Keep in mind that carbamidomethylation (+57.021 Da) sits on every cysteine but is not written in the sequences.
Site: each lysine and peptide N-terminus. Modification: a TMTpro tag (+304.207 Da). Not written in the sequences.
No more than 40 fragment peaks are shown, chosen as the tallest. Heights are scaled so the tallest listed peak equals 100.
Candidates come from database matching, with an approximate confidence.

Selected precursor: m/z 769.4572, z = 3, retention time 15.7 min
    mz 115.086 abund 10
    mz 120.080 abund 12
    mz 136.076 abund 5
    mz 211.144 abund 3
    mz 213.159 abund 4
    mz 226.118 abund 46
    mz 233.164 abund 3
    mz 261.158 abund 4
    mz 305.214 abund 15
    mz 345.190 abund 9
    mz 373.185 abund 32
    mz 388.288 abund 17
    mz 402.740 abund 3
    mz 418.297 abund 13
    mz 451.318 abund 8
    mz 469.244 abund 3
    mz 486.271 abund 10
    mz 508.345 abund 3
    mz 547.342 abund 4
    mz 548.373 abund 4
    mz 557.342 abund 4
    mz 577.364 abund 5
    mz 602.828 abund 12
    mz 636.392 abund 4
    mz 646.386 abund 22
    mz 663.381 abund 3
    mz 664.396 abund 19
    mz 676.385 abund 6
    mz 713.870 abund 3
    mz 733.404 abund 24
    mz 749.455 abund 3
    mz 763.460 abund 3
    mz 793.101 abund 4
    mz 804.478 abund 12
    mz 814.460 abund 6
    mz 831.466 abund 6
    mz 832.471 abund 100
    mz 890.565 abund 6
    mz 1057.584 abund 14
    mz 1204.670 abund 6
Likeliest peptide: IEEGVPQFLVLISS[-18.0106]GK
Match probability: 80%
Competing matches: IEEGVPQFLVLIS[-18.0106]SGK, 5%
These differ only in where the modification sits.
From protein: Collagen alpha-3(VI) chain (COL6A3, P12111)
Residues: 1332-1347
Protein's organism: Homo sapiens
Precursor neutral mass: 2305.350 Da
Marked peaks under the best match: {"y1": 451.318, "y2": 508.345, "y3": 577.364, "y4": 664.396, "y6": 890.565, "b1": 418.297, "b2": 547.342, "b3": 676.385, "b4": 733.404, "b5": 832.471, "b7": 1057.584, "b8": 1204.670, "y4-H2O": 646.386, "b5-H2O": 814.460, "a5": 804.478, "parent-H2O+++": 763.460, "LV internal": 213.159, "PQ internal": 226.118, "FL-CO internal": 233.164, "FL internal": 261.158, "PQF internal": 373.185, "PQFL internal": 486.271, "F immonium": 120.080, "tag ion": 305.214}

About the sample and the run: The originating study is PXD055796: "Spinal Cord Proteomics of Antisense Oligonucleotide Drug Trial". Species: Homo sapiens. Conditions of this sample: run type: fraction series; material: spinal cord tissue; extract: high-pH reversed-phase peptide fraction; fraction: 28. enzyme=trypsin. Acquisition details: instrument Orbitrap Astral, fragmentation HCD.